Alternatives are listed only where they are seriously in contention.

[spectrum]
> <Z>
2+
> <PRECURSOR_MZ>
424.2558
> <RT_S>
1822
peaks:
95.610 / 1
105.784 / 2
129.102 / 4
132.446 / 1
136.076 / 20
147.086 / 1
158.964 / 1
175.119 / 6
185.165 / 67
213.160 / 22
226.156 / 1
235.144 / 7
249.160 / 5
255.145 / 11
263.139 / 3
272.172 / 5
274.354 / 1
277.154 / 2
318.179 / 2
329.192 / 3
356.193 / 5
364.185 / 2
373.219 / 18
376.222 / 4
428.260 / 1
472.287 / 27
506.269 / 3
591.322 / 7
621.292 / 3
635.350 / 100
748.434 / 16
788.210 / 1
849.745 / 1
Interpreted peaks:
imm Y: 136.076
y1: 175.119
a2: 185.165
b2: 213.160
int. YV-CO: 235.144
int. LY-CO: 249.160
y2-NH3: 255.145
int. YV: 263.139
y2: 272.172
int. LY: 277.154
y5 2+: 318.179
y3-NH3: 356.193
int. YVT: 364.185
y3: 373.219
b3: 376.222
y4: 472.287
y5: 635.350
y6: 748.434
Proposed sequence: VLYVTPR
Confidence: confident
Next best: nothing close
Modifications: none
Elemental formula: C40H66N10O10
Bonds covered: 6 of 6
Measured neutral mass: 846.497 Da
Residues whose order the peaks leave open: none

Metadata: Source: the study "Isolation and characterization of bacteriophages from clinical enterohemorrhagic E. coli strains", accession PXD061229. The enzyme used for digestion was trypsin. The instrument in this experiment was Orbitrap Fusion Lumos; ions were fragmented by HCD.